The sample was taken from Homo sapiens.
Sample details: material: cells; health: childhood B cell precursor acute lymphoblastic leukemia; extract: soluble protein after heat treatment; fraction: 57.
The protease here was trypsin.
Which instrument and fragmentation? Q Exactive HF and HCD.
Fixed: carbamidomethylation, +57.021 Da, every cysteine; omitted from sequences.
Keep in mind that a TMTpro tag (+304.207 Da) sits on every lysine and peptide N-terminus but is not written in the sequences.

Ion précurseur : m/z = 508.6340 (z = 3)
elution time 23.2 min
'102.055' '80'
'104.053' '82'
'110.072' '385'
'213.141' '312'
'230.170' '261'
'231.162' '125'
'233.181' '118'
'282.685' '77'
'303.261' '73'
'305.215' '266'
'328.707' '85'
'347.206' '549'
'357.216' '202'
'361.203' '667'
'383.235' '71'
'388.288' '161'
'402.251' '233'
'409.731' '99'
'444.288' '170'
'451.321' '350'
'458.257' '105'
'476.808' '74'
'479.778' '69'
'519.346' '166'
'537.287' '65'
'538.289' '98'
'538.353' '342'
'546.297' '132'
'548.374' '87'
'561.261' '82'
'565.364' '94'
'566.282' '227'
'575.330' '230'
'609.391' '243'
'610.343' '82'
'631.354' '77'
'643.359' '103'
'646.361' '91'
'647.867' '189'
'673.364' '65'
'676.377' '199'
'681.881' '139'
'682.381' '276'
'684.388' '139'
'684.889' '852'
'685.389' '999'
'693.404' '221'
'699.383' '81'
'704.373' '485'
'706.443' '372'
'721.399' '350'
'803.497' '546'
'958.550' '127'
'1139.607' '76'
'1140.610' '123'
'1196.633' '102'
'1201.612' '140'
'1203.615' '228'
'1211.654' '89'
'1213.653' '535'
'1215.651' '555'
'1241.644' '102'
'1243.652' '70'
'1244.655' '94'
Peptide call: RMEPPASK [99%]
Modifications: only the fixed ones
Calculated monoisotopic mass: 1522.8787 Da
Share of listed intensity explained: 35%
Cleavages seen: 6 of 7
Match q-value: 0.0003
From protein: Septin-9 (SEPTIN9, Q9UHD8)
Protein positions: 164-171
Measured neutral mass: 1522.880 Da
Explained peaks:
'102.055' '80' (immonium E)
'104.053' '82' (immonium M)
'110.072' '385' (?)
'213.141' '312' (?)
'230.170' '261' (?)
'231.162' '125' (b_1 2+)
'233.181' '118' (?)
'282.685' '77' (?)
'303.261' '73' (?)
'305.215' '266' (cleaved tag)
'328.707' '85' (?)
'347.206' '549' (?)
'357.216' '202' (?)
'361.203' '667' (b_3 2+)
'383.235' '71' (?)
'388.288' '161' (?)
'402.251' '233' (y_5 2+)
'409.731' '99' (b_4 2+)
'444.288' '170' (?)
'451.321' '350' (y_1)
'458.257' '105' (b_5 2+)
'476.808' '74' (?)
'479.778' '69' (?)
'519.346' '166' (?)
'537.287' '65' (b_7 2+)
'538.289' '98' (?)
'538.353' '342' (y_2)
'546.297' '132' (?)
'548.374' '87' (?)
'561.261' '82' (?)
'565.364' '94' (?)
'566.282' '227' (?)
'575.330' '230' (b_2-NH3)
'609.391' '243' (y_3)
'610.343' '82' (?)
'631.354' '77' (?)
'643.359' '103' (?)
'646.361' '91' (?)
'647.867' '189' (?)
'673.364' '65' (?)
'676.377' '199' (?)
'681.881' '139' (?)
'682.381' '276' (?)
'684.388' '139' (?)
'684.889' '852' (?)
'685.389' '999' (?)
'693.404' '221' (a_3)
'699.383' '81' (?)
'704.373' '485' (b_3-NH3)
'706.443' '372' (y_4)
'721.399' '350' (b_3)
'803.497' '546' (y_5)
'958.550' '127' (?)
'1139.607' '76' (?)
'1140.610' '123' (?)
'1196.633' '102' (?)
'1201.612' '140' (?)
'1203.615' '228' (?)
'1211.654' '89' (?)
'1213.653' '535' (?)
'1215.651' '555' (?)
'1241.644' '102' (?)
'1243.652' '70' (?)
'1244.655' '94' (?)